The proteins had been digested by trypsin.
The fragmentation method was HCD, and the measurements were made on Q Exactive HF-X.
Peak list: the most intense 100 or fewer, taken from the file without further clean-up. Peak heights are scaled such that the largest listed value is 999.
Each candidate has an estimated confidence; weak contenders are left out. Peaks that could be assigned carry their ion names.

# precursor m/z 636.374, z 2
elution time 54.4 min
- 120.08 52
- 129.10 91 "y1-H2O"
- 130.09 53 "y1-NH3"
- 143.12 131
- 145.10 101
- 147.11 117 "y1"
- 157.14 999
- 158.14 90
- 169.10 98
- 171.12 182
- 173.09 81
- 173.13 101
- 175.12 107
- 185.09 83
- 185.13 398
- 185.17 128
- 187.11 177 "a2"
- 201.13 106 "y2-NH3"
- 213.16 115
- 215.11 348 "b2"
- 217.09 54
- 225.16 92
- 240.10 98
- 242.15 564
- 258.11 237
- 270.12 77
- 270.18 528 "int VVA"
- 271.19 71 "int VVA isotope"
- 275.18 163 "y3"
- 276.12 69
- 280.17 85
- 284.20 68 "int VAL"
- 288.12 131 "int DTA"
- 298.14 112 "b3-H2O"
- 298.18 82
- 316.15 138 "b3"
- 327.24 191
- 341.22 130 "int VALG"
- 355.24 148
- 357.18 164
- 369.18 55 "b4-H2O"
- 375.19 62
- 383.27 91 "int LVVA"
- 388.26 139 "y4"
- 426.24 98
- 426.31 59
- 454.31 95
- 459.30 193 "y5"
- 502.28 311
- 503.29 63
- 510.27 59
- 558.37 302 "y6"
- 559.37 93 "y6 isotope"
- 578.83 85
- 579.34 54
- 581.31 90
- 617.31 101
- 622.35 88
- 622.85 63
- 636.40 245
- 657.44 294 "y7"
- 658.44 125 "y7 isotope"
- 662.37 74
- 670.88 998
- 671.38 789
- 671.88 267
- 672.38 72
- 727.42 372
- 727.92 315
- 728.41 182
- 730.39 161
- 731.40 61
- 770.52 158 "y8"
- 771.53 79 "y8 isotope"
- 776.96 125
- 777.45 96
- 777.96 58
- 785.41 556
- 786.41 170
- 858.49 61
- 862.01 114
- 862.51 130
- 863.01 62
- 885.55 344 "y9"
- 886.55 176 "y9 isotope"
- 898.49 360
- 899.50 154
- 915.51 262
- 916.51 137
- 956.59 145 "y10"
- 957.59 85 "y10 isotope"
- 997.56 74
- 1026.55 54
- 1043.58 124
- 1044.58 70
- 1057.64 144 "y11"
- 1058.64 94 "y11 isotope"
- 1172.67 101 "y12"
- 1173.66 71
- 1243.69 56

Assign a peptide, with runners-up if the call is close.
  VDTADLVVALGAK, probability 0.99
Looks chimeric with: AIGLVLPSLQGKLDGAAQR [z=3] - y1 (175.12), b2 (185.13), b3 (242.15), b4 (355.24), b5 (454.31), y5 (502.28), y6 (617.31), y7 (730.39), y8 (858.49), y9 (915.51), y10 (1043.58), y12 (1243.69)